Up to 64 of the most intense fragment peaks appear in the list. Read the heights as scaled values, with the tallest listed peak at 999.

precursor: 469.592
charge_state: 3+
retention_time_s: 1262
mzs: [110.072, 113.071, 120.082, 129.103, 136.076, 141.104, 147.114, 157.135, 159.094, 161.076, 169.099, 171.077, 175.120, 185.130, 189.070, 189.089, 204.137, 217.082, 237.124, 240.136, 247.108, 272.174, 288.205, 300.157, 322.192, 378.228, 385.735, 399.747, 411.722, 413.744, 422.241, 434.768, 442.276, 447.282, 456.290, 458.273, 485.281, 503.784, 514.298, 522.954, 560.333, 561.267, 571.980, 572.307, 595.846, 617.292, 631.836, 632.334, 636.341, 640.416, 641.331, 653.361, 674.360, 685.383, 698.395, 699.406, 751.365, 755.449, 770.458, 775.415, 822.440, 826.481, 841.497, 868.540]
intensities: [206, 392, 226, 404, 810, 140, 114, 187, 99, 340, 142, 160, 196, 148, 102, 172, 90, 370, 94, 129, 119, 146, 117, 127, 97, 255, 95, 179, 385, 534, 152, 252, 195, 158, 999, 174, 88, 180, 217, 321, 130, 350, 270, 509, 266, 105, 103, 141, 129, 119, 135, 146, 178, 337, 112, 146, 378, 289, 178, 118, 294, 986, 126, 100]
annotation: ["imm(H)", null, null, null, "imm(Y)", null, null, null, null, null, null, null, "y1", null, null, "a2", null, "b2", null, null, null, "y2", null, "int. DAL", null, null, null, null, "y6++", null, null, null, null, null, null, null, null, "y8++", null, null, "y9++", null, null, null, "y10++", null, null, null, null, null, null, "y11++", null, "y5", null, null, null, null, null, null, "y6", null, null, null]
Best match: TDALALHLYHPR [secure, 99%]
Elemental formula: C64H99N19O17
Monoisotopic mass: 1405.7466 Da
Matched intensity: 25%

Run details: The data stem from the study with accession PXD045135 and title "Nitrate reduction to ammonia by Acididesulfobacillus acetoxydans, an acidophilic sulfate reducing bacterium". The origin of the sample is Acididesulfobacillus acetoxydans. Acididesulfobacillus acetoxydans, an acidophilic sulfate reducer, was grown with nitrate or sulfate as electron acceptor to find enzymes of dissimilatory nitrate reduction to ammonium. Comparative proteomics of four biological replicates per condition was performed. Conditions of this sample: strain: DSM 29876; material: cells; medium: anoxic basal medium with glycerol and yeast extract; time: mid-exponential phase; treatment: sulfate as electron acceptor (20 mM sulfate). The peptides come from proteins digested with trypsin. Acquisition: HCD on Orbitrap Exploris 480.